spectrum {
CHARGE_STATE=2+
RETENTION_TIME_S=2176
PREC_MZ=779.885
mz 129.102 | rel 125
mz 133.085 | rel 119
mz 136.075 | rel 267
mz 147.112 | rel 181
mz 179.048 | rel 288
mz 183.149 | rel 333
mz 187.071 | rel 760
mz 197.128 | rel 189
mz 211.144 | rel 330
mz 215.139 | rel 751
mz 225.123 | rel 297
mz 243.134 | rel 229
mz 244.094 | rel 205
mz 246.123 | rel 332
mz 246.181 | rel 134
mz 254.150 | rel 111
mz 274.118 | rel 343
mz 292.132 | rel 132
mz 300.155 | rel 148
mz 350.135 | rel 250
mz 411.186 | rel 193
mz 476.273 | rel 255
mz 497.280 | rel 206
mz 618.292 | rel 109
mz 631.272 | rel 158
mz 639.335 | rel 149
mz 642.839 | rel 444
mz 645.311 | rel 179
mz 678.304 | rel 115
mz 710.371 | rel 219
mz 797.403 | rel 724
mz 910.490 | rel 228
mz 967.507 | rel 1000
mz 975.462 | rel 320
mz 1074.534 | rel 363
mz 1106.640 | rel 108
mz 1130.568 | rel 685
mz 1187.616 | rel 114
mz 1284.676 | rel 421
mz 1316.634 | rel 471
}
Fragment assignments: 147.112: y1; 246.181: y2; 476.273: y4; 639.335: y5; 710.371: y6; 797.403: y7; 910.490: y8; 967.507: y9; 1130.568: y10; 1316.634: y12; 243.134: b2; 300.155: b3; 129.102: y1-H2O; 225.123: b2-H2O; 411.186: b4-H2O; 631.272: b6-H2O; 215.139: a2; 187.071: int. GE; 350.135: int. GEY; 136.075: immonium Y
Possible identities:
* ELGEYGLSAYTEVK, confident
Mods: none
Chemical formula: C70H107N15O25
Theoretical neutral mass: 1557.7563 Da
Bonds covered: 11 of 13
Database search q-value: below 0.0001
Taxon: Nezara viridula
Observed mass: 1557.755 Da
Order not fixed by the main ion series: E1-L2, T11-E12

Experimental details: Organism of origin: Nezara viridula. Sample conditions: material: salivary glands; sex and stage: mature female; extract: soluble protein extract, trypsin digest. For digestion, trypsin was used. Instrument = Q Exactive Plus.